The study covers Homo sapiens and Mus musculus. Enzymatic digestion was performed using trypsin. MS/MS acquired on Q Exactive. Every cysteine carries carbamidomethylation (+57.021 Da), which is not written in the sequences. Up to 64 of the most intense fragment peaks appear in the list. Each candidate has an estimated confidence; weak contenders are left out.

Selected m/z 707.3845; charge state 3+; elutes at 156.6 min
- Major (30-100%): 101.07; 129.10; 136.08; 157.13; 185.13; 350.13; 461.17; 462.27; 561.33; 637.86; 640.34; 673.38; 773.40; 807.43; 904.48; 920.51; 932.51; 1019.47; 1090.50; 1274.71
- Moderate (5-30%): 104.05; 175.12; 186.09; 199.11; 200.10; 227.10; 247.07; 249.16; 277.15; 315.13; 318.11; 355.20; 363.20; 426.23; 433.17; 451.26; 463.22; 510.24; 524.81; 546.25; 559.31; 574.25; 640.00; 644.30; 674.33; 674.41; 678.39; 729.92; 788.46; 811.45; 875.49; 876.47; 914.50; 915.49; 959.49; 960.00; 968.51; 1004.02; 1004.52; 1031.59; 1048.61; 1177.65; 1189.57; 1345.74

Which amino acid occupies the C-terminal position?
Arginine (R).

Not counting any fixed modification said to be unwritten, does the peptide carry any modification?
No, none to report.

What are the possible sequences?
* LAQGEYIAPEKIENIYLR, probability 99%

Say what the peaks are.
175.12 y1, 451.26 y3, 678.39 y5, 807.43 y6, 920.51 y7, 1048.61 y8, 524.81 y8^2, 1177.65 y9, 1274.71 y10, 637.86 y10^2, 1345.74 y11, 673.38 y11^2, 729.92 y12^2, 811.45 y13^2, 904.48 y15^2, 968.51 y16^2, 1004.02 y17^2, 185.13 b2, 1031.59 y8-17, 959.49 y16-18^2, 960.00 y16-17^2, 644.30 b6-18, 157.13 a2, 186.09 internal QG, 199.11 internal PE-28, 200.10 internal AQ, 227.10 internal PE, 249.16 internal YI-28, 277.15 internal YI, 315.13 internal QGE, 350.13 internal GEY, 355.20 internal PEK, 426.23 internal APEK, 463.22 internal GEYI, 101.07 imm(Q), 136.08 imm(Y), 1004.52 y17^2+i
Looks chimeric with: KTESIDVMDAVGSNIVVSTR/3 at m/z 707.70, with 363.20 y3, 462.27 y4, 559.31 b5, 561.33 y5, 674.41 y6, 773.40 b7, 788.46 y7, 875.49 y8, 932.51 y9, 1019.47 b9, 1090.50 b10, 1189.57 b11